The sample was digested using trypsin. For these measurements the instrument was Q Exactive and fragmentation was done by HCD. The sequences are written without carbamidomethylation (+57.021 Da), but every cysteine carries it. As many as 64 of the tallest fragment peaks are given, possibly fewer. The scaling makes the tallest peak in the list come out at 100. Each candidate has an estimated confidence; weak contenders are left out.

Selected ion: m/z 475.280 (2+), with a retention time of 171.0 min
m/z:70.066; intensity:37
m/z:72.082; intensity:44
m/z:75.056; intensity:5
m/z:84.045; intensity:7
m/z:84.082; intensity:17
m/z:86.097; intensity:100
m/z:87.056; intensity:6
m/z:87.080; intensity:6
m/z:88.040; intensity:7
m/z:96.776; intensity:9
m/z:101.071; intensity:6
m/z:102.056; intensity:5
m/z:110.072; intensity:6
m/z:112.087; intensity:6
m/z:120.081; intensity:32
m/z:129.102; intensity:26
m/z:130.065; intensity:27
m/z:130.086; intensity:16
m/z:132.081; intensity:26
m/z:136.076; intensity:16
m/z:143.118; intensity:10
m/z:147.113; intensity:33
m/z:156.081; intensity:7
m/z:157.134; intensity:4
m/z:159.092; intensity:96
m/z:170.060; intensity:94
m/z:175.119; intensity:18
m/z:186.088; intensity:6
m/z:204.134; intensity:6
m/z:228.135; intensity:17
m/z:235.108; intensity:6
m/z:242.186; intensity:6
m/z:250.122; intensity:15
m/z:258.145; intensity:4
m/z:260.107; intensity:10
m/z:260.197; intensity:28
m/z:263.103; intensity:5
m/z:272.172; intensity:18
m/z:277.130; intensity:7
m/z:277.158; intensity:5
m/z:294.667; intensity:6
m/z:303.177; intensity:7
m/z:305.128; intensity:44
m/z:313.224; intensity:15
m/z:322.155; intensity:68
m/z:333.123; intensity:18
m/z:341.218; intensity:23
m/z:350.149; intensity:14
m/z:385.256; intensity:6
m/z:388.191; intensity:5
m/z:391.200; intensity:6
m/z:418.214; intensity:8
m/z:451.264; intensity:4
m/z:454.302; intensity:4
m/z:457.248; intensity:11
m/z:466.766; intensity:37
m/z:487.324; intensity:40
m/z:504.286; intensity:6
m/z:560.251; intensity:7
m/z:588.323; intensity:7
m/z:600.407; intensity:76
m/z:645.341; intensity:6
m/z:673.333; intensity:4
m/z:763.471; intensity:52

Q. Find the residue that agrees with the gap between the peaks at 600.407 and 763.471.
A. With a residue mass of 163.063, tyrosine (Y) matches the gap of 163.064.

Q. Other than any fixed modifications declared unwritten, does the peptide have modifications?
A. No, there is none to report.

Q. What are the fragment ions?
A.
  147.113 y1
  260.197 y2
  487.324 y5
  600.407 y6
  763.471 y7
  350.149 b2
  129.102 y1-18
  130.086 y1-17
  242.186 y2-18
  322.155 a2
  466.766 precursor-17(2+)
  228.135 int IGG
  341.218 int IGGI
  391.200 int YIGG
  84.082 immonium K-17
  86.097 immonium L/I
  136.076 immonium Y
  159.092 immonium W

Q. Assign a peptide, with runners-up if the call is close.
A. {"WYIGGILK": "confident"}

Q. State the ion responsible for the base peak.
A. m/z 86.097 is immonium L/I: the immonium ion of leucine or isoleucine.

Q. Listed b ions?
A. b2.